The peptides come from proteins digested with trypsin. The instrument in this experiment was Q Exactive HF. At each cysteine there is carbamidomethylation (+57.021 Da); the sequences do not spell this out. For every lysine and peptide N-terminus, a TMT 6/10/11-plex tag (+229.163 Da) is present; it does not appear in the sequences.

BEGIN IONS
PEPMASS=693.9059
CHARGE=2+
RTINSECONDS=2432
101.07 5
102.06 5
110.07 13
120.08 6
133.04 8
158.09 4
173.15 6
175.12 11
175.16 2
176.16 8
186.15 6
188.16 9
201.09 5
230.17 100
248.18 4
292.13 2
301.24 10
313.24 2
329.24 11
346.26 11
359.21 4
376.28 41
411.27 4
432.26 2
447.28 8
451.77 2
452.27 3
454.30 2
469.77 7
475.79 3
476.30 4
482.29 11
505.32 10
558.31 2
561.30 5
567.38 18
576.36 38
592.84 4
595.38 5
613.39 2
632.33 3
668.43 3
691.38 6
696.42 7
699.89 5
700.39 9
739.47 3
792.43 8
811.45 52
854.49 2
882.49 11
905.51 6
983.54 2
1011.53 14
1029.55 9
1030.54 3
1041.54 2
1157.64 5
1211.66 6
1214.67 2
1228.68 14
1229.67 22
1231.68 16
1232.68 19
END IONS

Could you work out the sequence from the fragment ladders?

For the precursor at m/z 693.9059 in charge state 2+, the neutral mass is 1385.797 Da.

In the y series, reading runs from the C-terminus and begins at water plus a proton (19.018):
y1 376.28: +357.26 = K(+229.16)
y2 505.32: +129.04 = E
y3 576.36: +71.04 = A
y4 691.38: +115.02 = D
y5 792.43: +101.05 = T
y6 905.51: +113.08 = L/I
Going from the last y ion to the whole peptide (MH+): 481.29 = residues left unassigned

In the b series, reading runs from the N-terminus and begins at a proton (1.007):
b1 329.24: +328.23 = V with the terminal +229.16
b2 482.29: +153.05 = H(+15.99)
b3 595.38: +113.09 = L/I
b4 696.42: +101.04 = T
b5 811.45: +115.03 = D
b6 882.49: +71.04 = A
b7 1011.53: +129.04 = E
MH+ - H2O - last b ion: 357.26 = K(+229.16)

The spectrum is assigned to VH[Oxidation]LTDAEK, calculated mass 1385.792 Da. The mass differences alone cannot distinguish L from I.

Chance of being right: 90%
Explained peaks:
376.28,y1
505.32,y2
576.36,y3
691.38,y4
792.43,y5
905.51,y6
329.24,b1
482.29,b2
595.38,b3
696.42,b4
811.45,b5
882.49,b6
1011.53,b7
1041.54,y7-NH3
301.24,a1
454.30,a2
567.38,a3
668.43,a4
854.49,a6
983.54,a7
201.09,int. AE
102.06,imm(E)
110.07,imm(H)
230.17,cleaved tag